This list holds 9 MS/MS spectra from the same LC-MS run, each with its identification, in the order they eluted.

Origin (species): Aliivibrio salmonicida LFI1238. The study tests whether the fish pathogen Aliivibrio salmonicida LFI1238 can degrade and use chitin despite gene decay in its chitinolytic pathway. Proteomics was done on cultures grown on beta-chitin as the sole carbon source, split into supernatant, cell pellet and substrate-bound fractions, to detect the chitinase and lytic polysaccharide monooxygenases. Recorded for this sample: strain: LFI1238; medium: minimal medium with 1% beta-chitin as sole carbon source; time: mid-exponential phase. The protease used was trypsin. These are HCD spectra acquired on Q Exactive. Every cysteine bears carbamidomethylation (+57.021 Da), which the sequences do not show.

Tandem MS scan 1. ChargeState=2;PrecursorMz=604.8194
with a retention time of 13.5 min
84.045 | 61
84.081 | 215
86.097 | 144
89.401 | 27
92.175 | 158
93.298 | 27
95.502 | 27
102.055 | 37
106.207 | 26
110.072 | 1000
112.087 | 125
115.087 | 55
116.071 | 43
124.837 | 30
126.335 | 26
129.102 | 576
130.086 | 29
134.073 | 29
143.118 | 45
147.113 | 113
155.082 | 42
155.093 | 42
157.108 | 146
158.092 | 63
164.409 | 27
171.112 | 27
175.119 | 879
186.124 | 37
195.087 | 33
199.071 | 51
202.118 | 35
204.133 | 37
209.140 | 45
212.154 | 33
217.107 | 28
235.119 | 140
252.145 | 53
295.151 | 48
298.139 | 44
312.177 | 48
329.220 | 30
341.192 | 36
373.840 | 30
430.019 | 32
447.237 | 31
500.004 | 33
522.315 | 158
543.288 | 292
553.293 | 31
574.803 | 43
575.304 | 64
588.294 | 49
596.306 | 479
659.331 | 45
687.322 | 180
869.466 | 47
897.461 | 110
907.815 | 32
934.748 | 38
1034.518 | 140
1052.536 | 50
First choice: RGVNMEPIHR
Confidence in the match: probable
PTMs: none
Ion assignments: 84.045 is immonium E-H2O, 86.097 is immonium L/I, 102.055 is immonium E, 110.072 is immonium H, 112.087 is immonium R-NH3, 157.108 is y(1)-H2O+, 158.092 is y(1)-NH3+, 175.119 is y(1)+, 295.151 is y(2)-NH3+, 312.177 is y(2)+, 522.315 is y(4)+, 596.306 is precursor-NH3++, 659.331 is a(6)+, 687.322 is b(6)+, 869.466 is a(8)+, 897.461 is b(8)+, 1034.518 is b(9)+, 1052.536 is y(9)+

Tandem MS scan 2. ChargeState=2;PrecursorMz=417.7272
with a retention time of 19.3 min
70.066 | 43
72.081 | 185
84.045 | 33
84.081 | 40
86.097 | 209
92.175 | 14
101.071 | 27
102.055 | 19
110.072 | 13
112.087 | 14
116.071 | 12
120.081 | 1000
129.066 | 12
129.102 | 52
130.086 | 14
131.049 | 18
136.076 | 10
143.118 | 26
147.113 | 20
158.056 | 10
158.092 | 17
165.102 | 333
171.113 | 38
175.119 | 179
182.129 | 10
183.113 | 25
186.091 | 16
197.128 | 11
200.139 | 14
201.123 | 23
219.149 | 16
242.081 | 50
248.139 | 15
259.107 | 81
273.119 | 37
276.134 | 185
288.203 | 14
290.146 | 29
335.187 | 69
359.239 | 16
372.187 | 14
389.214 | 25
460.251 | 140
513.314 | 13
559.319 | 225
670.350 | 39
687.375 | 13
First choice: FQVAVDR
Confidence in the match: secure
PTMs: none
Ion assignments: 72.081 is immonium V, 84.045 is immonium Q-NH3, 101.071 is immonium Q, 112.087 is immonium R-NH3, 120.081 is immonium F, 143.118 is int(VA-CO), 158.092 is y(1)-NH3+, 171.113 is int(VA), 175.119 is y(1)+, 248.139 is a(2)+, 259.107 is b(2)-NH3+, 273.119 is y(2)-NH3+, 276.134 is b(2)+, 290.146 is y(2)+, 335.187 is y(6)-H2O++, 372.187 is y(3)-NH3+, 389.214 is y(3)+, 460.251 is y(4)+, 559.319 is y(5)+, 670.350 is y(6)-NH3+, 687.375 is y(6)+

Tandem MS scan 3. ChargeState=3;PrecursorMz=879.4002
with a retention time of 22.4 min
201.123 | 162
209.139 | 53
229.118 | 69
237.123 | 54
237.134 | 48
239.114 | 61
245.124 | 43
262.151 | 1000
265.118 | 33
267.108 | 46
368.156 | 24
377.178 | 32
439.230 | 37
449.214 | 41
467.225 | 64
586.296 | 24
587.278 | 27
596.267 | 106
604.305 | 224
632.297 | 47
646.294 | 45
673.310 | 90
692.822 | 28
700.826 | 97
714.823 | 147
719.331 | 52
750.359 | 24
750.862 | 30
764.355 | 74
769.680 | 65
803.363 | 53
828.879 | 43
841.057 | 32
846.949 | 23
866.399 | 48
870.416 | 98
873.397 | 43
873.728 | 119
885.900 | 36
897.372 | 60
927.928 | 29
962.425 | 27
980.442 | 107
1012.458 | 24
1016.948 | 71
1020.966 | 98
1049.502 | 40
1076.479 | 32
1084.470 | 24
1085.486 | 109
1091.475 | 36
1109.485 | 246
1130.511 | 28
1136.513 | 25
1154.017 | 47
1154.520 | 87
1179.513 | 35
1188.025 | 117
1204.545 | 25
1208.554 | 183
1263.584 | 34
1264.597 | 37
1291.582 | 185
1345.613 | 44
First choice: DLTHEWDRTHHVENFDQVDSR
Confidence in the match: secure
PTMs: none
Ion assignments: 201.123 is a(2)+, 209.139 is int(HV-CO), 229.118 is b(2)+, 237.134 is int(HV), 239.114 is int(TH), 245.124 is y(2)-NH3+, 262.151 is y(2)+, 267.108 is int(HE), 368.156 is int(THE), 377.178 is y(3)+, 439.230 is a(4)+, 449.214 is b(4)-H2O+, 467.225 is b(4)+, 586.296 is y(5)-H2O+, 587.278 is y(5)-NH3+, 596.267 is b(5)+, 604.305 is y(5)+, 646.294 is b(10)++, 673.310 is y(11)++, 714.823 is b(11)++, 719.331 is y(6)+, 764.355 is b(12)++, 769.680 is y(18)+++, 803.363 is y(19)+++, 828.879 is b(13)++, 841.057 is y(20)+++, 866.399 is y(7)+, 870.416 is y(14)++, 873.397 is precursor-H2O+++, 873.728 is precursor-NH3+++, 885.900 is b(14)++, 897.372 is b(7)+, 927.928 is y(15)++, 962.425 is y(8)-H2O+, 980.442 is y(8)+, 1012.458 is y(16)-NH3++, 1016.948 is b(16)++, 1020.966 is y(16)++, 1076.479 is y(17)-H2O++, 1085.486 is y(17)++, 1091.475 is y(9)-H2O+, 1109.485 is y(9)+, 1130.511 is b(18)++, 1136.513 is b(9)-H2O+, 1154.017 is y(18)++, 1154.520 is b(9)+, 1179.513 is b(19)-NH3++, 1188.025 is b(19)++, 1204.545 is y(19)++, 1208.554 is y(10)+, 1263.584 is a(10)+, 1264.597 is a(10)+ 13C, 1291.582 is b(10)+, 1345.613 is y(11)+

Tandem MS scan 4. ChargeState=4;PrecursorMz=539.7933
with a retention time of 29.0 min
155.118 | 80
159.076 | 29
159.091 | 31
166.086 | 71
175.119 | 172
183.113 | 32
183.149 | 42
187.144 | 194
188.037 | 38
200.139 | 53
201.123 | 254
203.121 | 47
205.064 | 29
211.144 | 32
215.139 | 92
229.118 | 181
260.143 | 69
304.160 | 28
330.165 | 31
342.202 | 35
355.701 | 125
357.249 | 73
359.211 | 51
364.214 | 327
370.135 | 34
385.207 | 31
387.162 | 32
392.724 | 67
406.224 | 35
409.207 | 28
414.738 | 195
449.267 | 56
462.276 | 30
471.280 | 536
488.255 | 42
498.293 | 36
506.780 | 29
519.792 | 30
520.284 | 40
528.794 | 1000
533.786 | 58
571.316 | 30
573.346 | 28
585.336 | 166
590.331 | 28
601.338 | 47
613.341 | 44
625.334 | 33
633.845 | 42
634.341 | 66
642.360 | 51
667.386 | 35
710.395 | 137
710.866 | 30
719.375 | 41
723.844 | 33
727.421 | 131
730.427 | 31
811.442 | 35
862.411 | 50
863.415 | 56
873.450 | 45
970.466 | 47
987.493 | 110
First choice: MKVEITGNNIDITPGIRER
Confidence in the match: secure
PTMs: none
Ion assignments: 159.076 is int(TG), 175.119 is y(1)+, 187.144 is int(IT-CO), 201.123 is int(VE-CO), 215.139 is int(IT), 229.118 is int(VE), 260.143 is b(2)+, 304.160 is y(2)+, 330.165 is int(DIT), 342.202 is int(VEI), 355.701 is y(6)-NH3++, 359.211 is b(3)+, 364.214 is y(6)++, 387.162 is int(TGNN), 406.224 is y(7)-NH3++, 414.738 is y(7)++, 462.276 is y(8)-H2O++, 471.280 is y(8)++, 488.255 is b(4)+, 519.792 is y(9)-H2O++, 520.284 is y(9)-NH3++, 528.794 is y(9)++, 573.346 is y(4)+, 585.336 is y(10)++, 601.338 is b(5)+, 613.341 is y(5)-NH3+, 633.845 is y(11)-NH3++, 634.341 is y(11)-NH3++ 13C, 642.360 is y(11)++, 710.395 is y(6)-NH3+, 719.375 is y(13)-NH3++, 727.421 is y(6)+, 811.442 is y(7)-NH3+, 873.450 is b(8)+, 970.466 is b(9)-NH3+, 987.493 is b(9)+

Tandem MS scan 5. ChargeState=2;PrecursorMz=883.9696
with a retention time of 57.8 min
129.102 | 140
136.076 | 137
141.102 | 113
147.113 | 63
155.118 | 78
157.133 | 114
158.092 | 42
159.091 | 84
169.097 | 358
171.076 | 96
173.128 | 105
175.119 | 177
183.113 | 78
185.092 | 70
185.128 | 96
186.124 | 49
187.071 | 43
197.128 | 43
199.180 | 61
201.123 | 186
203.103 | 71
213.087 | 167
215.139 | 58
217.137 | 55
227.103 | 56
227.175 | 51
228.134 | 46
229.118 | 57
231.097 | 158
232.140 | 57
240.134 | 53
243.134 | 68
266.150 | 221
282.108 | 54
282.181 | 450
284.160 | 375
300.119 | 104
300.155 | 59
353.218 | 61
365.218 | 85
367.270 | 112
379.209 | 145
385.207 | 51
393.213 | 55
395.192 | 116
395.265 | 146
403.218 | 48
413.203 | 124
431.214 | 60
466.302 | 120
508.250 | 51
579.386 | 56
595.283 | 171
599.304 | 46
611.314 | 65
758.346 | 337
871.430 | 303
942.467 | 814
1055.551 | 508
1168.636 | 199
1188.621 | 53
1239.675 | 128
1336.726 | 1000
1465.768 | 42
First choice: LSTEPALIALYSEFGR
Confidence in the match: secure
PTMs: none
Ion assignments: 136.076 is immonium Y, 141.102 is int(PA-CO), 157.133 is int(AL-CO), 158.092 is y(1)-NH3+, 169.097 is int(PA), 173.128 is a(2)+, 175.119 is y(1)+, 183.113 is b(2)-H2O+, 185.128 is int(AL), 199.180 is int(LI-CO), 201.123 is b(2)+, 203.103 is int(TE-CO), 213.087 is int(TE-H2O), 227.103 is int(EP), 227.175 is int(LI), 231.097 is int(TE), 232.140 is y(2)+, 282.181 is int(PAL), 284.160 is b(3)-H2O+, 379.209 is y(3)+, 395.265 is int(PALI), 403.218 is a(4)+, 413.203 is b(4)-H2O+, 431.214 is b(4)+, 466.302 is int(PALIA), 508.250 is y(4)+, 579.386 is int(PALIAL), 595.283 is y(5)+, 599.304 is b(6)+, 758.346 is y(6)+, 871.430 is y(7)+, 942.467 is y(8)+, 1055.551 is y(9)+, 1168.636 is y(10)+, 1239.675 is y(11)+, 1336.726 is y(12)+, 1465.768 is y(13)+

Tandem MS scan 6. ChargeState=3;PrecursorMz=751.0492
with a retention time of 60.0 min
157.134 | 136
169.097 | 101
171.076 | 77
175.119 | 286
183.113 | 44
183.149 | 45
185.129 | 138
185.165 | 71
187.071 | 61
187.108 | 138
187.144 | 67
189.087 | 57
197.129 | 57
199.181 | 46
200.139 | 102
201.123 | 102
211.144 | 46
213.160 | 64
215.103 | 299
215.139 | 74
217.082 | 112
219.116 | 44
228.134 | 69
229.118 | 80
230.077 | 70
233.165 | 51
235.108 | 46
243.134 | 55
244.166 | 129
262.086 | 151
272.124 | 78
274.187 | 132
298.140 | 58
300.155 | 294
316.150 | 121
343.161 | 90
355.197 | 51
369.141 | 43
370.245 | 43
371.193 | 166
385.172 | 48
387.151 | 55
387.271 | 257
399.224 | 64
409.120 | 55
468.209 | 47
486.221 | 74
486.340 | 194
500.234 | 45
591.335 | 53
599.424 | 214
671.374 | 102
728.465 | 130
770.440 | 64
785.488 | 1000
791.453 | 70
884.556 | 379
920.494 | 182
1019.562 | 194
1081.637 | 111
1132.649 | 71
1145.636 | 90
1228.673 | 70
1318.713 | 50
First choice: VDTSTLDNIM(ox)NM(ox)VGELVLVR
Confidence in the match: secure
PTMs: oxidation on M10 and oxidation on M12
Ion assignments: 171.076 is int(TS-H2O), 175.119 is y(1)+, 185.165 is int(LV-CO), 187.071 is int(GE), 187.108 is a(2)+, 187.144 is int(TL-CO), 189.087 is int(TS), 197.129 is int(TL-H2O), 200.139 is int(NI-CO), 201.123 is int(LD-CO), 213.160 is int(LV), 215.103 is b(2)+, 215.139 is int(TL), 217.082 is int(DT), 228.134 is int(NI), 229.118 is int(LD), 230.077 is int(DN), 243.134 is int(EL), 262.086 is int(M(ox)N), 274.187 is y(2)+, 298.140 is b(3)-H2O+, 300.155 is int(GEL), 316.150 is b(3)+, 343.161 is int(LDN), 370.245 is y(3)-NH3+, 385.172 is b(4)-H2O+, 387.271 is y(3)+, 399.224 is int(VGEL), 409.120 is int(M(ox)NM(ox)), 486.221 is b(5)-H2O+, 486.340 is y(4)+, 599.424 is y(5)+, 728.465 is y(6)+, 785.488 is y(7)+, 884.556 is y(8)+, 1081.637 is y(10)-CH4SO+, 1145.636 is y(10)+, 1228.673 is y(11)-CH4SO+

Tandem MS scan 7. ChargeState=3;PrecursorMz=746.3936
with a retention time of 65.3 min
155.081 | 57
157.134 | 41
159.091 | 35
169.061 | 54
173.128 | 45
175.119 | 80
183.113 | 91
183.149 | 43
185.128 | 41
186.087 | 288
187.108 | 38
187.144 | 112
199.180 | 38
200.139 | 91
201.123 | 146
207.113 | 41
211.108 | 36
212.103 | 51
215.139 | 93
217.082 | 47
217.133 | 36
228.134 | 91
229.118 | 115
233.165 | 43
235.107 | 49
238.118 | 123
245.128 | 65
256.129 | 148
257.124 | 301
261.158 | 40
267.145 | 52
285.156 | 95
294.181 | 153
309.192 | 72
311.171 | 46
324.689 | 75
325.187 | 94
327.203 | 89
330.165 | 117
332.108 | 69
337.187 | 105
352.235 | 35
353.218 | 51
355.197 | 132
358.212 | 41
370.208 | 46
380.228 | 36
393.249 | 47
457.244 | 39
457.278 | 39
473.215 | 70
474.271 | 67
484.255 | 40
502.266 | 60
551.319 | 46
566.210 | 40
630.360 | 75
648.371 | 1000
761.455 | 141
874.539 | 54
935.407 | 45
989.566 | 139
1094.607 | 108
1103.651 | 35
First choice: ANALSFSEDVTLDLIPGTVFK
Confidence in the match: secure
PTMs: none
Ion assignments: 155.081 is int(PG), 157.134 is int(AL-CO), 169.061 is b(2)-NH3+, 173.128 is int(LS-CO), 183.113 is int(LS-H2O), 185.128 is int(AL), 186.087 is b(2)+, 187.144 is int(TL-CO), 201.123 is int(LS), 207.113 is int(SF-CO), 215.139 is int(TL), 217.082 is int(SE), 229.118 is int(LD), 235.107 is int(SF), 238.118 is int(PGT-H2O), 256.129 is int(PGT), 257.124 is b(3)+, 294.181 is y(2)+, 324.689 is y(6)++, 330.165 is int(TLD), 332.108 is int(SED), 355.197 is int(PGTV), 370.208 is b(4)+, 393.249 is y(3)+, 457.244 is b(5)+, 502.266 is int(PGTVF), 551.319 is y(5)+, 630.360 is y(6)-H2O+, 648.371 is y(6)+, 761.455 is y(7)+, 874.539 is y(8)+, 935.407 is b(9)+, 989.566 is y(9)+

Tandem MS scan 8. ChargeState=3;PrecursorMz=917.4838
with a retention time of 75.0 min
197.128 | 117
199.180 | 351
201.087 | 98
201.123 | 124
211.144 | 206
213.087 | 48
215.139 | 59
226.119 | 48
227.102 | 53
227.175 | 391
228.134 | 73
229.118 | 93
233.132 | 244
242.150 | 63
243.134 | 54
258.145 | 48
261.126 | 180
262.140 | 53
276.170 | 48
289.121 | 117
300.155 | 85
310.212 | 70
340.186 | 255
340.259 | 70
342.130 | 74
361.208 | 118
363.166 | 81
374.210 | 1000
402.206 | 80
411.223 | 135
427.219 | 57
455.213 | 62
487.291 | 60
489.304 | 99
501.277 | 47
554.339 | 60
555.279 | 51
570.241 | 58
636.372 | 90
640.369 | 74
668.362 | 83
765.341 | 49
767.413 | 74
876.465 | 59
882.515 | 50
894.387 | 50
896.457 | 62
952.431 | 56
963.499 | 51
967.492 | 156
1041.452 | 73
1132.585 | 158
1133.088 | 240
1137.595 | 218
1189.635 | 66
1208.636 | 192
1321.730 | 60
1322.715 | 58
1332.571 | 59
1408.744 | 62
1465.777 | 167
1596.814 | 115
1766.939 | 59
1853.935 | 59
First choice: IIM(ox)LPLEASGLMGSIAGIAEMFKVDK
Confidence in the match: probable
PTMs: oxidation on M3
Ion assignments: 199.180 is a(2)+, 201.087 is int(EA), 201.123 is int(SI), 211.144 is int(LP), 215.139 is int(LE-CO), 227.175 is b(2)+, 233.132 is int(IM(ox)-CO), 242.150 is int(IAG), 243.134 is int(LE), 258.145 is int(SGL), 261.126 is int(IM(ox)), 262.140 is y(2)+, 276.170 is int(FK), 310.212 is b(3)-CH4SO+, 340.186 is int(PLE), 361.208 is y(3)+, 374.210 is b(3)+, 411.223 is int(PLEA), 487.291 is b(4)+, 489.304 is y(4)+, 555.279 is int(PLEASG), 636.372 is y(5)+, 767.413 is y(6)+, 896.457 is y(7)+, 967.492 is y(8)+, 1132.585 is y(22)++, 1133.088 is y(22)++ 13C, 1137.595 is y(10)+, 1208.636 is y(11)+, 1321.730 is y(12)+, 1408.744 is y(13)+, 1465.777 is y(14)+, 1596.814 is y(15)+, 1766.939 is y(17)+, 1853.935 is y(18)+

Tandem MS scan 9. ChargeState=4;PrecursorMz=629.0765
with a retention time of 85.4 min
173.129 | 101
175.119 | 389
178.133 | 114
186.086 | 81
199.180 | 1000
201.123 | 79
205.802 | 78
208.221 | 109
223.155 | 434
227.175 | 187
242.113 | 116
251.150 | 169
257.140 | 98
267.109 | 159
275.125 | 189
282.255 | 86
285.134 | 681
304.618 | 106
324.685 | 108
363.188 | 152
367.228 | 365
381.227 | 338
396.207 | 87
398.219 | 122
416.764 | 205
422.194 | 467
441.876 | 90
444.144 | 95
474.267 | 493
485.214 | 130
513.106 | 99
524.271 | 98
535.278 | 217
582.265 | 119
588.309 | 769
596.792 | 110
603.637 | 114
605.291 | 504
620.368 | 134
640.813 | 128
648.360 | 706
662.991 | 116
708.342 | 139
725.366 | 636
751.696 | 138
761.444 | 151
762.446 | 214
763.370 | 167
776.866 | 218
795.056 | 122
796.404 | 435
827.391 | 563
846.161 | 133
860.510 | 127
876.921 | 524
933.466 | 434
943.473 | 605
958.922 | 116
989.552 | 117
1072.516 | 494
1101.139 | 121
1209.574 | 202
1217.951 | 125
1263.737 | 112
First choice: LLFHHIVTSANAHEFAHNGIER
Confidence in the match: secure
PTMs: none
Ion assignments: 173.129 is int(VT-CO), 175.119 is y(1)+, 186.086 is int(AN), 199.180 is a(2)+, 201.123 is int(VT), 223.155 is int(HI-CO), 227.175 is b(2)+, 251.150 is int(HI), 257.140 is int(FH-CO), 267.109 is int(HE), 275.125 is int(HH), 285.134 is int(FH), 324.685 is b(5)++, 363.188 is y(6)++, 381.227 is b(6)++, 398.219 is int(LFH), 422.194 is int(FHH), 474.267 is y(4)+, 485.214 is int(AHEF), 524.271 is b(14)+++, 535.278 is int(LFHH), 588.309 is y(5)+, 605.291 is y(10)++, 620.368 is a(5)+, 640.813 is y(11)++, 648.360 is b(5)+, 708.342 is y(6)-NH3+, 725.366 is y(6)+, 761.444 is b(6)+, 776.866 is y(14)++, 796.404 is y(7)+, 827.391 is y(15)++, 860.510 is b(7)+, 876.921 is y(16)++, 933.466 is y(17)++, 943.473 is y(8)+, 1072.516 is y(9)+, 1209.574 is y(10)+